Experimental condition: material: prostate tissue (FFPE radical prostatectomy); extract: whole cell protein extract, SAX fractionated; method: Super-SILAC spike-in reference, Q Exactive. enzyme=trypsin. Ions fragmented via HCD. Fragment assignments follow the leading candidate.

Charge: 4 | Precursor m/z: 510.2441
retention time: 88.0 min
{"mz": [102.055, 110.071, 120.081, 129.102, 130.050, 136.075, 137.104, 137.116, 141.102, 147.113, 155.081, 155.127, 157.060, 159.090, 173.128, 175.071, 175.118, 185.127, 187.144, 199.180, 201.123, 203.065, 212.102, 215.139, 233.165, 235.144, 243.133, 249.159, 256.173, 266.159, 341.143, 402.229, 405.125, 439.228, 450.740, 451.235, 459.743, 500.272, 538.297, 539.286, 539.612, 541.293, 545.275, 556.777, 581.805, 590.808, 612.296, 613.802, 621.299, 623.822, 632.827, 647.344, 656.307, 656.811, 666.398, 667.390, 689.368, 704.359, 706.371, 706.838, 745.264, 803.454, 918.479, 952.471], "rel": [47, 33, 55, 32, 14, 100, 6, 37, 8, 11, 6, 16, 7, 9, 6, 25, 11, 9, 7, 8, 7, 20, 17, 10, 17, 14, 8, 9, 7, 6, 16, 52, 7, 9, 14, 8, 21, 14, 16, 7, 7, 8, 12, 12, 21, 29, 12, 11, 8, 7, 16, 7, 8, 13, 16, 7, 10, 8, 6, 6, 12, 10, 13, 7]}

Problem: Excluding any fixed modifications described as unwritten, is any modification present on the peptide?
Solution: Yes; deamidation on N11.

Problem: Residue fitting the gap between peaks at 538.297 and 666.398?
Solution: It works out to 128.101, which fits lysine (K) (residue mass 128.095).

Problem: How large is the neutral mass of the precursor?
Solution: A neutral mass of 2036.947 Da follows from (m/z − 1.00728) × 4.

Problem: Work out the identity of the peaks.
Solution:
102.055	immonium E
110.071	immonium H
136.075	immonium Y
175.071	a2
175.118	y1
203.065	b2
212.102	internal-PN
215.139	internal-EL-CO
243.133	internal-EL
266.159	internal-HK
341.143	internal-PNE
402.229	y6++
405.125	b4
439.228	y3
450.740	y7-H2O++
451.235	y7-NH3++
459.743	y7++
500.272	y8-H2O++
538.297	y4
545.275	y13+++
581.805	y9-H2O++
590.808	y9++
647.344	y10++
666.398	y5
745.264	b7
803.454	y6
918.479	y7

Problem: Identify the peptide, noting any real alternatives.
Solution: DSSDPNELYVN[Deamidated]HKVYTR
Estimated confidence: 99%

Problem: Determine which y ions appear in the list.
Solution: y1, y3, y4, y5, y6, y7, y9, y10 and y13.

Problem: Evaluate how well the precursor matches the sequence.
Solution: The theoretical value, m/z 510.2433, yields a relative error of +1.6 ppm.

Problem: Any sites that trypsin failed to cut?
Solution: 1 left uncut: after K13.